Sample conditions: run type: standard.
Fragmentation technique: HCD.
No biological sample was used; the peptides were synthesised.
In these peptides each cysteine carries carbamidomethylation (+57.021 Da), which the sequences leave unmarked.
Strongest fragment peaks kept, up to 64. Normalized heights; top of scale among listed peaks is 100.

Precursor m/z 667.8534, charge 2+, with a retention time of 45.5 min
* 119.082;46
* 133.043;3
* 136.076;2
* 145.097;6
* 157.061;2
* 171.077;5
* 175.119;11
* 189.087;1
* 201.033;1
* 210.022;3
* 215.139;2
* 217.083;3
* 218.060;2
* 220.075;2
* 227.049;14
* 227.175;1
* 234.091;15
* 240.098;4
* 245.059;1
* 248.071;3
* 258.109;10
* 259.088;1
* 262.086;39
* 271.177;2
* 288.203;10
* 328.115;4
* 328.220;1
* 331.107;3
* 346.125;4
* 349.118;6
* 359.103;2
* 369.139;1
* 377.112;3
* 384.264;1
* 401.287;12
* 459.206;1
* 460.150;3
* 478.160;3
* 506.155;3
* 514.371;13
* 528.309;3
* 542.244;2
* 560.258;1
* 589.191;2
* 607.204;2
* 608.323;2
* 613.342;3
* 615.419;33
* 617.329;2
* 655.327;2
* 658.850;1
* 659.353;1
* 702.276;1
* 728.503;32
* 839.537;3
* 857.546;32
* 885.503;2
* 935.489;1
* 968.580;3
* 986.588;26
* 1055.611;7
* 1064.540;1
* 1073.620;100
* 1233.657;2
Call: TCSEELTLLLR - firm, 99%
Mods: only the fixed ones
Theoretical neutral mass: 1333.6912 Da
Precursor error: +0.8 ppm
Intensity explained: 78%
Peaks accounted for:
| m/z | ion |
|---|---|
| 1073.62 | y9 |
| 262.09 | b2 |
| 615.42 | y5 |
| 728.50 | y6 |
| 857.55 | y7 |
| 986.59 | y8 |
| 234.09 | a2 |
| 514.37 | y4 |
| 401.29 | y3 |
| 175.12 | y1 |
| 288.20 | y2 |
| 1055.61 | y9-H2O |
| 349.12 | b3 |
| 328.12 | internal-SEE-H2O |
| 346.13 | internal-SEE |
| 331.11 | b3-H2O |
| 460.15 | b4-H2O |
| 968.58 | y8-H2O |
| 248.07 | internal-CS |
| 839.54 | y7-H2O |
| 506.16 | internal-CSEE |
| 217.08 | internal-SE |
| 133.04 | Imm-C(cam) |
| 528.31 | y9-H2O(2+) |
| 478.16 | b4 |
| 377.11 | internal-CSE |
| 359.10 | internal-CSE-H2O |
| 1233.66 | y10 |
| 607.20 | b5 |
| 220.08 | internal-CS-CO |
| 608.32 | y10-H2O(2+) |
| 589.19 | b5-H2O |
| 271.18 | y2-NH3 |
| 617.33 | y10(2+) |
| 215.14 | internal-LT |
| 659.35 | p-H2O(2+) isotope |
| 459.21 | internal-SEEL |
| 658.85 | p-H2O(2+) |
| 384.26 | y3-NH3 |
| 702.28 | b6-H2O |
| 189.09 | internal-SE-CO |
| 227.18 | internal-LL |